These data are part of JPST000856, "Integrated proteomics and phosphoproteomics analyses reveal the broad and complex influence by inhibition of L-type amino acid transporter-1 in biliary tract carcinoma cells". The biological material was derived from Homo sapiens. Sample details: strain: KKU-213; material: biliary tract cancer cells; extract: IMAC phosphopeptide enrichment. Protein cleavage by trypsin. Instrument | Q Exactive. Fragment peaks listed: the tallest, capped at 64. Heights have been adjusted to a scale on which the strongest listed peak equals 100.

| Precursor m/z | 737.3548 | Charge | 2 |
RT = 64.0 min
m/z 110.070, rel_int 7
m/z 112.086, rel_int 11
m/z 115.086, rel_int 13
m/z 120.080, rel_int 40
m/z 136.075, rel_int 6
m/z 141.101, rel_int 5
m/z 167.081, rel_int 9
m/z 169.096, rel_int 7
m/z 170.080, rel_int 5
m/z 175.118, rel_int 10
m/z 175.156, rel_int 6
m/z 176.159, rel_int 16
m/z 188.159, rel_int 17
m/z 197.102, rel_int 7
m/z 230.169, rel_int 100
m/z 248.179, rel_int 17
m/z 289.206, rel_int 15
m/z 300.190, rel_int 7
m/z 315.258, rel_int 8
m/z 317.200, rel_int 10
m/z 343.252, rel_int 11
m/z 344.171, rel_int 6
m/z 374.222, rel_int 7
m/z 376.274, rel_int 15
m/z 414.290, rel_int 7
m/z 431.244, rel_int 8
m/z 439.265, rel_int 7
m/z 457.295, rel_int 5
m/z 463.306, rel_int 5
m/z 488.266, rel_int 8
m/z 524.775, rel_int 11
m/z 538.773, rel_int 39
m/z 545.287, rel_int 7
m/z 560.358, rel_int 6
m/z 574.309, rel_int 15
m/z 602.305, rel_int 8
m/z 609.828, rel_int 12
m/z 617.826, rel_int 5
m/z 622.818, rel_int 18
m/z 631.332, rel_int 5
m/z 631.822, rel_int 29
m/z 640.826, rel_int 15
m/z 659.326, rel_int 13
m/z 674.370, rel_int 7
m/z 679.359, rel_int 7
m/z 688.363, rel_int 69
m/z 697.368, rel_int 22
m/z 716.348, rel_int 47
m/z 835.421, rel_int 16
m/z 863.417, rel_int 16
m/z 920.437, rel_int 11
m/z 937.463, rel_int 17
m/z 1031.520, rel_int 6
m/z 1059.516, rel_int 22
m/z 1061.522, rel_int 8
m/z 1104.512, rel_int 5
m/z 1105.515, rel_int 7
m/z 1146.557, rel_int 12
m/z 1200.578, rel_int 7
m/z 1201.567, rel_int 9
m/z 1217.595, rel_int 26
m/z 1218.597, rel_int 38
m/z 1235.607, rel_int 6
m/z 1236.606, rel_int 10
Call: (tmt)-SGGGGGGGFGRVS(ph)L (confidence 0.99)
Modifications: a TMT 6/10/11-plex tag on the N-terminus and phosphorylation on S13 | Formula: C56[13C]4H98N18[15N]O22P | Calculated monoisotopic mass: 1472.6976 Da | Mass error: -1.7 ppm | Bonds covered: 11 of 13 | Organism: Homo sapiens | Termini: one end was not made by the enzyme | Order taken from the database: V12-L14
Peak labels:
m/z 110.070, rel_int 7, ann unknown
m/z 112.086, rel_int 11, ann immonium R-NH3
m/z 115.086, rel_int 13, ann unknown
m/z 120.080, rel_int 40, ann immonium F
m/z 136.075, rel_int 6, ann unknown
m/z 141.101, rel_int 5, ann unknown
m/z 167.081, rel_int 9, ann unknown
m/z 169.096, rel_int 7, ann unknown
m/z 170.080, rel_int 5, ann unknown
m/z 175.118, rel_int 10, ann unknown
m/z 175.156, rel_int 6, ann unknown
m/z 176.159, rel_int 16, ann unknown
m/z 188.159, rel_int 17, ann unknown
m/z 197.102, rel_int 7, ann unknown
m/z 230.169, rel_int 100, ann cleaved tag
m/z 248.179, rel_int 17, ann unknown
m/z 289.206, rel_int 15, ann a1
m/z 300.190, rel_int 7, ann y3-H3PO4
m/z 315.258, rel_int 8, ann unknown
m/z 317.200, rel_int 10, ann b1
m/z 343.252, rel_int 11, ann unknown
m/z 344.171, rel_int 6, ann unknown
m/z 374.222, rel_int 7, ann b2
m/z 376.274, rel_int 15, ann unknown
m/z 414.290, rel_int 7, ann unknown
m/z 431.244, rel_int 8, ann b3
m/z 439.265, rel_int 7, ann unknown
m/z 457.295, rel_int 5, ann unknown
m/z 463.306, rel_int 5, ann unknown
m/z 488.266, rel_int 8, ann b4
m/z 524.775, rel_int 11, ann unknown
m/z 538.773, rel_int 39, ann b11++
m/z 545.287, rel_int 7, ann b5
m/z 560.358, rel_int 6, ann unknown
m/z 574.309, rel_int 15, ann a6
m/z 602.305, rel_int 8, ann b6
m/z 609.828, rel_int 12, ann unknown
m/z 617.826, rel_int 5, ann unknown
m/z 622.818, rel_int 18, ann b13-H3PO4++
m/z 631.332, rel_int 5, ann a7
m/z 631.822, rel_int 29, ann unknown
m/z 640.826, rel_int 15, ann unknown
m/z 659.326, rel_int 13, ann b7
m/z 674.370, rel_int 7, ann unknown
m/z 679.359, rel_int 7, ann unknown
m/z 688.363, rel_int 69, ann p-H3PO4++
m/z 697.368, rel_int 22, ann unknown
m/z 716.348, rel_int 47, ann b8
m/z 835.421, rel_int 16, ann a9
m/z 863.417, rel_int 16, ann b9
m/z 920.437, rel_int 11, ann b10
m/z 937.463, rel_int 17, ann unknown
m/z 1031.520, rel_int 6, ann unknown
m/z 1059.516, rel_int 22, ann b11-NH3
m/z 1061.522, rel_int 8, ann unknown
m/z 1104.512, rel_int 5, ann unknown
m/z 1105.515, rel_int 7, ann unknown
m/z 1146.557, rel_int 12, ann unknown
m/z 1200.578, rel_int 7, ann unknown
m/z 1201.567, rel_int 9, ann unknown
m/z 1217.595, rel_int 26, ann unknown
m/z 1218.597, rel_int 38, ann unknown
m/z 1235.607, rel_int 6, ann unknown
m/z 1236.606, rel_int 10, ann unknown